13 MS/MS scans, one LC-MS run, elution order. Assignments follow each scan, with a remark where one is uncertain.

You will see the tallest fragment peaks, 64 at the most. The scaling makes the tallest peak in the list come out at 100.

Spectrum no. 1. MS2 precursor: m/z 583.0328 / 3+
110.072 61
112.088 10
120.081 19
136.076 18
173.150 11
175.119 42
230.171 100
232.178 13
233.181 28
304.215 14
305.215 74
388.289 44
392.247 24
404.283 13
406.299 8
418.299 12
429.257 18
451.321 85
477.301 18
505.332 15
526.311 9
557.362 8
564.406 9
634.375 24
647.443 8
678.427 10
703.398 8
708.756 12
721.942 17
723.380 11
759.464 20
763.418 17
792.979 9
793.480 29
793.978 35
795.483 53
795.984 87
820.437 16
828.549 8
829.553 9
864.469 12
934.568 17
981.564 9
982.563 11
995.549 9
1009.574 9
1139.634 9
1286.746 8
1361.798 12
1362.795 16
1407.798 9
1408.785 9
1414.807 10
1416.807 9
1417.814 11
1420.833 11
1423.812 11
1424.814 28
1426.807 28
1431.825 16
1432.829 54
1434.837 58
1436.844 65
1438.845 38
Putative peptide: [+304.2071]-SLEETK[+304.2071]K[+304.2071] (probable, 90%)
Observed mass: 1746.077 Da
Identified fragments:
- whole tag, 305.22
- b1, 392.25
- y1, 451.32
- b2, 505.33
- y4++, 557.36
- b3, 634.38
- y6++, 678.43
- b4, 763.42
- b5, 864.47

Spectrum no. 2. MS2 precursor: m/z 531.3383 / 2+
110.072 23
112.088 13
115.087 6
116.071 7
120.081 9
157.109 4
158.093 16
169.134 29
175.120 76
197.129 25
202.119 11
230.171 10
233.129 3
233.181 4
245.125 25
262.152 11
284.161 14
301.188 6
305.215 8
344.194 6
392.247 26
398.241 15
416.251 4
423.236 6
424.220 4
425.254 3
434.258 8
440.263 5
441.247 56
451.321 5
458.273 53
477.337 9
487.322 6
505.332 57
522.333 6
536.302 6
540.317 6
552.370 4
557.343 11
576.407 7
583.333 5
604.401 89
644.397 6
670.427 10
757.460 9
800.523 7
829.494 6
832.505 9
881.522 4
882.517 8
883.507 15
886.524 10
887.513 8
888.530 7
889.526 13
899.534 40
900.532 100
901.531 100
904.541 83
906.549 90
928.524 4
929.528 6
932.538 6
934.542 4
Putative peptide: [+304.2071]-SIVPVSR (secure, 98%)
Observed mass: 1060.662 Da
Identified fragments:
- R-NH3 immonium, 112.09
- y1-H2O, 157.11
- y1-NH3, 158.09
- y1, 175.12
- y2-NH3, 245.13
- y2, 262.15
- int PVS, 284.16
- whole tag, 305.22
- y3-NH3, 344.19
- b1, 392.25
- y4-H2O, 440.26
- y4-NH3, 441.25
- y4, 458.27
- a2, 477.34
- b2-H2O, 487.32
- b2, 505.33
- precursor-H2O++, 522.33
- y5-NH3, 540.32
- y5, 557.34
- a3, 576.41
- b3, 604.40
- y6, 670.43
- b5, 800.52

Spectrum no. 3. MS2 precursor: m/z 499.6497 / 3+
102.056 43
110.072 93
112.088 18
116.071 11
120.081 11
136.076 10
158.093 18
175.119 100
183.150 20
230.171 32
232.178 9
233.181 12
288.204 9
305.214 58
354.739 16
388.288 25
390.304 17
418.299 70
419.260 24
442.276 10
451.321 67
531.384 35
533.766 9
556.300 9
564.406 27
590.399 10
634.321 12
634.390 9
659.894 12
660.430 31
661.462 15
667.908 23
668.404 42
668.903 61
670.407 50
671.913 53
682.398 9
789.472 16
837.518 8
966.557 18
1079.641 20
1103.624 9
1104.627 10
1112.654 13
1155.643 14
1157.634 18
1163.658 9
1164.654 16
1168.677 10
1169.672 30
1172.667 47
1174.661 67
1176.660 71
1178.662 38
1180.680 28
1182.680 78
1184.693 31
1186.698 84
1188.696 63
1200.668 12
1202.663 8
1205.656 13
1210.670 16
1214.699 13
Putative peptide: [+304.2071]-LIEETK[+304.2071]R (secure, 98%)
Observed mass: 1495.927 Da
Identified fragments:
- E immonium, 102.06
- R-NH3 immonium, 112.09
- y1-NH3, 158.09
- y1, 175.12
- whole tag, 305.21
- y3++, 354.74
- a1, 390.30
- b1, 418.30
- y4++, 419.26
- b2, 531.38
- y2-NH3, 590.40
- b3, 660.43
- b4, 789.47
- y4, 837.52
- y5, 966.56
- y6, 1079.64

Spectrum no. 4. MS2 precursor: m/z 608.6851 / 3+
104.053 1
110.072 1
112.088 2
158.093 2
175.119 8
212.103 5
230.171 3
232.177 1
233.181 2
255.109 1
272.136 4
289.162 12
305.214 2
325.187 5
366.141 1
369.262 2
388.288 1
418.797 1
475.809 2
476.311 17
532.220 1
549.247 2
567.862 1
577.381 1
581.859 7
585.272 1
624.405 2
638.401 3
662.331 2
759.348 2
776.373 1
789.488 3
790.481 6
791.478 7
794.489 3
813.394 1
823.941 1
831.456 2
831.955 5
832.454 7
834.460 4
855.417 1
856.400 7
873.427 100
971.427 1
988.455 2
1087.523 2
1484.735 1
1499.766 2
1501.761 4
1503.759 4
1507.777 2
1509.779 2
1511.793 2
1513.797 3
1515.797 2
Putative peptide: [+304.2071]-K[+304.2071]VDPNLMENR (secure, 99%)
Observed mass: 1823.033 Da
Identified fragments:
- M immonium, 104.05
- R-NH3 immonium, 112.09
- y1-NH3, 158.09
- y1, 175.12
- int PN, 212.10
- y2-NH3, 272.14
- y2, 289.16
- whole tag, 305.21
- int PNL, 325.19
- b1++, 369.26
- b2++, 418.80
- b3++, 476.31
- y4-NH3, 532.22
- y4, 549.25
- b5++, 581.86
- int PNLME, 585.27
- b6++, 638.40
- y5, 662.33
- y6-NH3, 759.35
- y6, 776.37
- y7-H2O, 855.42
- y7-NH3, 856.40
- y7, 873.43
- y8-NH3, 971.43
- y8, 988.46
- y9, 1087.52

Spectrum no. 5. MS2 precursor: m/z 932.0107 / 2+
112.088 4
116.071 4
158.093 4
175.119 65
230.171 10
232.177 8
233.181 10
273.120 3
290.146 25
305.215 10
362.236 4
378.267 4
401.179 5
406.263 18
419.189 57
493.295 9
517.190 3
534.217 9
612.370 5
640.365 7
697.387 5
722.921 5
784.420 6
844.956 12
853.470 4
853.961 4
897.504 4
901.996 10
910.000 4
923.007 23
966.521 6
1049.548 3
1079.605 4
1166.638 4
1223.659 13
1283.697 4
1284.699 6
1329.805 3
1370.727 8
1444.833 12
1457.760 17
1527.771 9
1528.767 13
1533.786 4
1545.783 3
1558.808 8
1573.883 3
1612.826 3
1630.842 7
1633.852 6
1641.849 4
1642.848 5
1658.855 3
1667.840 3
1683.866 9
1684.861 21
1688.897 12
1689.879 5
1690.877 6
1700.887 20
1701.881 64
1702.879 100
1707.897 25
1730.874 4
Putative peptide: [+304.2071]-TSFGSLK[+304.2071]DEDR (secure, 99%)
Observed mass: 1862.007 Da
Identified fragments:
- R-NH3 immonium, 112.09
- y1-NH3, 158.09
- y1, 175.12
- y2-NH3, 273.12
- y2, 290.15
- whole tag, 305.22
- a1, 378.27
- y3-H2O, 401.18
- b1, 406.26
- y3, 419.19
- b2, 493.30
- y4-NH3, 517.19
- y4, 534.22
- a3, 612.37
- b3, 640.37
- b4, 697.39
- b8++, 722.92
- b5, 784.42
- b10++, 844.96
- b6, 897.50
- precursor-H2O++, 923.01
- y5, 966.52
- y6, 1079.61
- y7, 1166.64
- y8, 1223.66
- b7, 1329.81
- y9, 1370.73
- b8, 1444.83
- y10, 1457.76
- b9, 1573.88
- b10, 1688.90

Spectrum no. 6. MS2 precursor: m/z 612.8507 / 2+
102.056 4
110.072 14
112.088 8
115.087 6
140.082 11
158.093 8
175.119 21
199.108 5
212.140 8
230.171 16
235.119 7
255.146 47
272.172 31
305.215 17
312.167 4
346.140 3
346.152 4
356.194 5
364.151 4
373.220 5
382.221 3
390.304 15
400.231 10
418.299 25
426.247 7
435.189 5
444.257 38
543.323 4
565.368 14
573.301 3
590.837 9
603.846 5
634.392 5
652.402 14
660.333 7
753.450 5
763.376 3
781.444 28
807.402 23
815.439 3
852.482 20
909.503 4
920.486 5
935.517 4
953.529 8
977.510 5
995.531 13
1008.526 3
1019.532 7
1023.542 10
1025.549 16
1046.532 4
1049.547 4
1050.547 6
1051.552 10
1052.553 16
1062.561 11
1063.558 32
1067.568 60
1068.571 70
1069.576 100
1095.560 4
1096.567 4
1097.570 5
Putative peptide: [+304.2071]-IFSEATPR (secure, 99%)
Observed mass: 1223.687 Da
Identified fragments:
- E immonium, 102.06
- R-NH3 immonium, 112.09
- y1-NH3, 158.09
- y1, 175.12
- y2-NH3, 255.15
- y2, 272.17
- whole tag, 305.22
- int FSE-H2O, 346.14
- y3-NH3, 356.19
- int FSE, 364.15
- y3, 373.22
- a1, 390.30
- b1, 418.30
- y4-H2O, 426.25
- int FSEA, 435.19
- y4, 444.26
- b2, 565.37
- y5, 573.30
- precursor-H2O++, 603.85
- b3-H2O, 634.39
- b3, 652.40
- y6, 660.33
- a4, 753.45
- b4, 781.44
- y7, 807.40
- b5, 852.48
- b6-H2O, 935.52
- b6, 953.53

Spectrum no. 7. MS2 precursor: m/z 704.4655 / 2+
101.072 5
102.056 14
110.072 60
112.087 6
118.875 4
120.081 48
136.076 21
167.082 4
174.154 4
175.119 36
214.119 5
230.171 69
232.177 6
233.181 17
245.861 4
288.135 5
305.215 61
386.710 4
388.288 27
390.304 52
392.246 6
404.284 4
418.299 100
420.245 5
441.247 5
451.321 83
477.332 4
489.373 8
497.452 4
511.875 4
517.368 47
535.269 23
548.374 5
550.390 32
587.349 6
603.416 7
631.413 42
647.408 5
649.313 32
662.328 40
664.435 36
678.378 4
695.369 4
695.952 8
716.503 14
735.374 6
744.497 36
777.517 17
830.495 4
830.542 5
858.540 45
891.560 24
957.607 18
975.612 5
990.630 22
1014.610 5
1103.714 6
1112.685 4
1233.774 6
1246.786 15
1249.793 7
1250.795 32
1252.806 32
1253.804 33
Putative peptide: [+304.2071]-LVNLNVK[+304.2071] (uncertain, 50%) / [+304.2071]-IVNLNVK[+304.2071] (uncertain, 50%)
Observed mass: 1406.916 Da
Identified fragments (first sequence):
- int VN, 214.12
- whole tag, 305.22
- a1, 390.30
- b1, 418.30
- int VNLN, 441.25
- y1, 451.32
- a2, 489.37
- b2, 517.37
- y2, 550.39
- a3, 603.42
- b3, 631.41
- y3-NH3, 647.41
- y3, 664.44
- precursor-NH3++, 695.95
- a4, 716.50
- b4, 744.50
- y4, 777.52
- a5, 830.54
- b5, 858.54
- y5, 891.56
- b6, 957.61
- y6, 990.63

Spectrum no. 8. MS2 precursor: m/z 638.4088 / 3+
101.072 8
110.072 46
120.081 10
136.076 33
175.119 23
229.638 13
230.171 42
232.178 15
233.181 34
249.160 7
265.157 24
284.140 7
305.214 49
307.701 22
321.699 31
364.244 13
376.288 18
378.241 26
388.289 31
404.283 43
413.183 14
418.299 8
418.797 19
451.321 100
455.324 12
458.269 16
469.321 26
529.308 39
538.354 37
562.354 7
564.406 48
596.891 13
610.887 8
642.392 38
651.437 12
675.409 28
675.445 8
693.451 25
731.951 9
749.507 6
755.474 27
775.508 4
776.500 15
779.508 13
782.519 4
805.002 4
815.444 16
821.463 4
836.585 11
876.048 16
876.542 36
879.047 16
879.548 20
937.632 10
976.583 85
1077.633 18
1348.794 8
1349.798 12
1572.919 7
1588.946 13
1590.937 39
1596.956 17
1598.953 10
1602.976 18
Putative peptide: [+304.2071]-VK[+304.2071]TPWELK[+304.2071] (secure, 99%)
Observed mass: 1912.205 Da
Identified fragments:
- whole tag, 305.21
- a1, 376.29
- b1, 404.28
- int PWE, 413.18
- b2++, 418.80
- y1, 451.32
- b3++, 469.32
- y2, 564.41
- b5++, 610.89
- b6++, 675.41
- y3, 693.45
- b7++, 731.95
- y7++, 755.47
- b2, 836.59
- b3, 937.63
- y5, 976.58
- y6, 1077.63
- b6, 1349.80

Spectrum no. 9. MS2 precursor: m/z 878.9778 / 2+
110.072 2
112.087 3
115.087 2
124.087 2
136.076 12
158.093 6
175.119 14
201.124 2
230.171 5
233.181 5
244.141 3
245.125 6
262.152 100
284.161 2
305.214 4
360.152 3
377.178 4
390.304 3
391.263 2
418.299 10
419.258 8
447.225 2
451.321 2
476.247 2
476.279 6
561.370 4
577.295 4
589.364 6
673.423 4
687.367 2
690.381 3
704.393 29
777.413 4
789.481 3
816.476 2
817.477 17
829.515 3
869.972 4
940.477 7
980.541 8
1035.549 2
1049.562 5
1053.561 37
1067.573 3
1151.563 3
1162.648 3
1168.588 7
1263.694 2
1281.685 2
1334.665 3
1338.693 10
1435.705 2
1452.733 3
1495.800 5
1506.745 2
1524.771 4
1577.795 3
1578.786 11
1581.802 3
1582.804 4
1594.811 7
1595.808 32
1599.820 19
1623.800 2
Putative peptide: [+304.2071]-NGIDIYSLTVDSR (secure, 99%)
Observed mass: 1755.941 Da
Identified fragments:
- R-NH3 immonium, 112.09
- Y immonium, 136.08
- y1-NH3, 158.09
- y1, 175.12
- int SL, 201.12
- y2-H2O, 244.14
- y2-NH3, 245.13
- y2, 262.15
- whole tag, 305.21
- y3-NH3, 360.15
- y3, 377.18
- a1, 391.26
- b1, 419.26
- y4, 476.25
- b2, 476.28
- a3, 561.37
- y5, 577.30
- b3, 589.36
- b4-NH3, 687.37
- y6, 690.38
- b4, 704.39
- y7, 777.41
- a5, 789.48
- b5, 817.48
- precursor-H2O++, 869.97
- y8, 940.48
- b6, 980.54
- y9-H2O, 1035.55
- b7-H2O, 1049.56
- y9, 1053.56
- b7, 1067.57
- y10-NH3, 1151.56
- b8-H2O, 1162.65
- y10, 1168.59
- b9-H2O, 1263.69
- y12, 1338.69
- b11, 1495.80

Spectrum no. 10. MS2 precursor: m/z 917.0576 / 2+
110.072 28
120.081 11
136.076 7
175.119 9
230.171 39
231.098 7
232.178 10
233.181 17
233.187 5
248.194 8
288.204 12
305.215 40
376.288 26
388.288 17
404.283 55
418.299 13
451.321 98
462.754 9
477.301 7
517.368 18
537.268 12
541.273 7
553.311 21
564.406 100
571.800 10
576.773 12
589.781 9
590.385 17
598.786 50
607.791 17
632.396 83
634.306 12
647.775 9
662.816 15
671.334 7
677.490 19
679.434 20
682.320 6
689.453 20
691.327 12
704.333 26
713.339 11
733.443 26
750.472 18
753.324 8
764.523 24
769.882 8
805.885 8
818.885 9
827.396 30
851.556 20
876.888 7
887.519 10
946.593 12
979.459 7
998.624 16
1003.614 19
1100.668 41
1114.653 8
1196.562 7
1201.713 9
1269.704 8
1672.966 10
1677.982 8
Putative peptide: [+304.2071]-VLDTPGPVADLK[+304.2071] (secure, 99%)
Observed mass: 1832.101 Da
Identified fragments:
- whole tag, 305.22
- a1, 376.29
- b1, 404.28
- y1, 451.32
- b2, 517.37
- int PGPVAD, 537.27
- y2, 564.41
- b3, 632.40
- y3, 679.43
- b4, 733.44
- y4, 750.47
- b6, 887.52
- y6, 946.59
- y7, 1003.61
- y8, 1100.67
- y9, 1201.71
- b10, 1269.70

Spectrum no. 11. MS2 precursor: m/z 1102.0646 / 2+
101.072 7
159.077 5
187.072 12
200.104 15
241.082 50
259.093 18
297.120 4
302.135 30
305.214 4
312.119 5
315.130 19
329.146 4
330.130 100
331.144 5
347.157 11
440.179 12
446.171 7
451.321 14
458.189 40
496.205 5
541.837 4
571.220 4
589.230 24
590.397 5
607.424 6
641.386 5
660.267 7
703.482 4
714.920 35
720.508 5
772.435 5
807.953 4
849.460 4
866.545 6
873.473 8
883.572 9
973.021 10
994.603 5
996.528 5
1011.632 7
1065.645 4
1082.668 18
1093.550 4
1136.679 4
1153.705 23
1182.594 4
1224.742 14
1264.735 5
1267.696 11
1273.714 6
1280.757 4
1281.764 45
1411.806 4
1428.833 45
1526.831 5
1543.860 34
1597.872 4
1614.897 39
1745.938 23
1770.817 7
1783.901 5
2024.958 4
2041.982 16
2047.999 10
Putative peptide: [+42.0106]-TDAQMADFGAAAQYLRK[+304.2071] (secure, 99%)
Observed mass: 2202.115 Da
Identified fragments:
- Q immonium, 101.07
- int DA-CO, 159.08
- int DA, 187.07
- int AQ, 200.10
- b2-H2O, 241.08
- b2, 259.09
- a3, 302.14
- whole tag, 305.21
- b3-H2O, 312.12
- int DAQ, 315.13
- b3, 330.13
- int AQM, 331.14
- b4-H2O, 440.18
- int DAQM, 446.17
- y1, 451.32
- b4, 458.19
- b5-H2O, 571.22
- b5, 589.23
- y2-NH3, 590.40
- y2, 607.42
- y9++, 641.39
- b6, 660.27
- y3-NH3, 703.48
- y10++, 714.92
- y3, 720.51
- y11++, 772.44
- y12++, 807.95
- y4-NH3, 866.55
- y13++, 873.47
- y4, 883.57
- y15++, 973.02
- y5-NH3, 994.60
- y5, 1011.63
- y6-NH3, 1065.65
- y6, 1082.67
- precursor-NH3++, 1093.55
- y7-NH3, 1136.68
- y7, 1153.71
- y8, 1224.74
- y9-NH3, 1264.74
- y9, 1281.76
- y10-NH3, 1411.81
- y10, 1428.83
- y11-NH3, 1526.83
- y11, 1543.86
- y12-NH3, 1597.87
- y12, 1614.90
- y13, 1745.94

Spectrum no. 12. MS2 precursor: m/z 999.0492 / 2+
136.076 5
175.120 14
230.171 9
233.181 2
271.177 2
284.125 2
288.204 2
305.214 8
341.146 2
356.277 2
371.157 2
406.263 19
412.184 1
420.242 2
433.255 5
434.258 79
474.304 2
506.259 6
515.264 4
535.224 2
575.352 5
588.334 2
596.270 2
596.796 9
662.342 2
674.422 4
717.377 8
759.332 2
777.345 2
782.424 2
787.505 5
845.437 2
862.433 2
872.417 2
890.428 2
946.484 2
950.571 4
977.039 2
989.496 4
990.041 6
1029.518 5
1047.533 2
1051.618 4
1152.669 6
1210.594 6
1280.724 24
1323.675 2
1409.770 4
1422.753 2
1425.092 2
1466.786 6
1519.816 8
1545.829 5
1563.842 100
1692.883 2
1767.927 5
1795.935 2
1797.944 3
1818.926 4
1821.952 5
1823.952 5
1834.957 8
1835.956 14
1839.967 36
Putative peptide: [+304.2071]-EPGEGATTYLVTSVLR (secure, 99%)
Observed mass: 1996.084 Da
Identified fragments:
- Y immonium, 136.08
- y1, 175.12
- y2-NH3, 271.18
- int PGE, 284.13
- y2, 288.20
- whole tag, 305.21
- int PGEG, 341.15
- a1, 406.26
- int PGEGA, 412.18
- b1, 434.26
- y4, 474.30
- y5, 575.35
- b3, 588.33
- y6, 674.42
- b4, 717.38
- y15++, 782.42
- y7, 787.51
- b6, 845.44
- b7, 946.48
- y8, 950.57
- precursor-H2O++, 990.04
- b8-H2O, 1029.52
- b8, 1047.53
- y9, 1051.62
- y10, 1152.67
- b9, 1210.59
- y12, 1280.72
- b10, 1323.68
- y13, 1409.77
- b11, 1422.75
- y14, 1466.79
- y15-H2O, 1545.83
- y15, 1563.84

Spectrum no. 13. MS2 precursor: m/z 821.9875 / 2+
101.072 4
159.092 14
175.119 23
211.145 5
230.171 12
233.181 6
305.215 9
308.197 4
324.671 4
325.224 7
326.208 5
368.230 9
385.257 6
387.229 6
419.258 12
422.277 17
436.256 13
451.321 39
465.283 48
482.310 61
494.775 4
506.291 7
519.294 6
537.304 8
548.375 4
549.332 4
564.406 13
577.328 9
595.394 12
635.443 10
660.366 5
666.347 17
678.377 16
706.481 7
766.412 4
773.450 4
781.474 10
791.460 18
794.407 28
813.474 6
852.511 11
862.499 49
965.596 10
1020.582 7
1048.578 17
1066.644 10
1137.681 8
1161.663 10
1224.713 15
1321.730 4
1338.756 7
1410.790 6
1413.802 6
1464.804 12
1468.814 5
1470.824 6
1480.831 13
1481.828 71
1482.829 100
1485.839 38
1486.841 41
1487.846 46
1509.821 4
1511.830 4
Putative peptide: [+304.2071]-NSATLAWLPPLR (secure, 99%)
Observed mass: 1641.960 Da
Identified fragments:
- W immonium, 159.09
- y1, 175.12
- int LP, 211.15
- whole tag, 305.22
- int LPP, 308.20
- y3-NH3, 368.23
- y3, 385.26
- b1, 419.26
- y4-NH3, 465.28
- y4, 482.31
- b2, 506.29
- a3, 549.33
- b3, 577.33
- y5, 595.39
- b4-H2O, 660.37
- b4, 678.38
- b5-H2O, 773.45
- y6, 781.47
- b5, 791.46
- precursor-NH3++, 813.47
- y7, 852.51
- b6, 862.50
- y8, 965.60
- a7, 1020.58
- b7, 1048.58
- y9, 1066.64
- y10, 1137.68
- b8, 1161.66
- y11, 1224.71

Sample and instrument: The sample material stems from Mus musculus. Experimental condition: material: heart tissue; fraction: 40. The peptides come from proteins digested with trypsin. Run on Q Exactive HF, fragmented with HCD.